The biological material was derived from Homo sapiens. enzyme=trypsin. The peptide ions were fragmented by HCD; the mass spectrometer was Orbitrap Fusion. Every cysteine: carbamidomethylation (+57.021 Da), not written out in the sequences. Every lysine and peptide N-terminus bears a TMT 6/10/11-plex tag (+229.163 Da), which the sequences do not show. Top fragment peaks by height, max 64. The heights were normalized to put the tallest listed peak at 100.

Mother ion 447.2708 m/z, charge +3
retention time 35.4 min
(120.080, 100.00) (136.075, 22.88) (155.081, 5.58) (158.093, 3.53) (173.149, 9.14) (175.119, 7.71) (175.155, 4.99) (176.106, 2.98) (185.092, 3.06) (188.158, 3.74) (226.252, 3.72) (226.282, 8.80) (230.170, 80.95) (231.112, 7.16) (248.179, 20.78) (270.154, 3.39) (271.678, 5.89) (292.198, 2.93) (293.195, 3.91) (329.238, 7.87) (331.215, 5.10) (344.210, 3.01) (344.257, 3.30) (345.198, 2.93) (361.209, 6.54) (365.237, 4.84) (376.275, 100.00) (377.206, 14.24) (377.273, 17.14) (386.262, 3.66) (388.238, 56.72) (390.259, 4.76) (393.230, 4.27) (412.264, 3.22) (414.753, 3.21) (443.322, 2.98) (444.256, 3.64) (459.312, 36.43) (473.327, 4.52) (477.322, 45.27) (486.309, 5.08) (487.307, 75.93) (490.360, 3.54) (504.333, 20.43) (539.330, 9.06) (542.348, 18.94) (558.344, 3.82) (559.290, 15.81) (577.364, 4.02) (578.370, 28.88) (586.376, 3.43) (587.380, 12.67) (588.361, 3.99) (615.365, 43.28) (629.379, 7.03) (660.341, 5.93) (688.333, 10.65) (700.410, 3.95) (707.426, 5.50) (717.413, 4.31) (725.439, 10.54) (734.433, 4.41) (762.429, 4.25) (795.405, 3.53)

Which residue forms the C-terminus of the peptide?
It is lysine (K).

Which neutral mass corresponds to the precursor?
1338.791 Da, found by subtracting 1.00728 from the m/z and multiplying the difference by 3.

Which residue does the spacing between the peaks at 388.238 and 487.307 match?
Observed 99.069, residue mass 99.068, matched to valine (V).

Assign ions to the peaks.
376.275 = y1 +K, 477.322 = y2 +T, 578.370 = y3 +T, 725.439 = y4 +F, 331.215 = b1 +T, 388.238 = b2 +G, 487.307 = b3 +V, 615.365 = b4 +Q, 762.429 = b5 +F, 707.426 = y4-H2O, 459.312 = a3, 734.433 = a5, 120.080 = Imm-F, 230.170 = whole tag

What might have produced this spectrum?
TGVQFTTK
How sure: confident, 99%
Other possibilities: n/a

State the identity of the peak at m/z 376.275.
m/z 376.275 represents y1, namely the last residue (K), charge 1+.